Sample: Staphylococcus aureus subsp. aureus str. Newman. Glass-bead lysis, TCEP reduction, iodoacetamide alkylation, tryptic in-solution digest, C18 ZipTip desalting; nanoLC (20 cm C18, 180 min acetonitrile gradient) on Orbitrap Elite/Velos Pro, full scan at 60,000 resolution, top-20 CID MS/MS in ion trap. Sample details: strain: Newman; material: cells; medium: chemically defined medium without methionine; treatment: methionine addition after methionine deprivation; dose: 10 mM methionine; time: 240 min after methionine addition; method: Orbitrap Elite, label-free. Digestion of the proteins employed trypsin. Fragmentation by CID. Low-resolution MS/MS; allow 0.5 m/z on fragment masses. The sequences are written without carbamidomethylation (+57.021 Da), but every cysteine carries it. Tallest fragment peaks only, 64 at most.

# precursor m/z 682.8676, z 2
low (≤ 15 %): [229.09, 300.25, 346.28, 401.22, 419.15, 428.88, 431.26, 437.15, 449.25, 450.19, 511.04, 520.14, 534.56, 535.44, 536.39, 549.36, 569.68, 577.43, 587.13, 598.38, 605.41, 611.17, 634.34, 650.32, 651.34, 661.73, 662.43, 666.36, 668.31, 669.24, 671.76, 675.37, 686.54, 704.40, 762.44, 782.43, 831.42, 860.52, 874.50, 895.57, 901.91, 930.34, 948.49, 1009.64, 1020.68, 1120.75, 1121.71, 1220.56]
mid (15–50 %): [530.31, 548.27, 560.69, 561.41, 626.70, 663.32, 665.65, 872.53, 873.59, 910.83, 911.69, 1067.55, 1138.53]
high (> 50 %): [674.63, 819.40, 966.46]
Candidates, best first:
1) LMTFPNIVHHR (confident)
Modified residues: none | Protein match: DNA-3-methyladenine glycosidase (NWMN_1559, A0A0H3K8Z2) | Location: 79-89 | Species: Staphylococcus aureus
Annotated peaks:
- 346.28: b(3)+
- 431.26: y(3)-H2O+
- 437.15: y(7)++
- 449.25: y(3)+
- 530.31: y(4)-H2O+
- 548.27: y(4)+
- 549.36: y(4)+ M+1
- 560.69: y(9)++
- 626.70: y(10)++
- 704.40: b(6)+
- 872.53: y(7)+
- 1120.75: y(9)+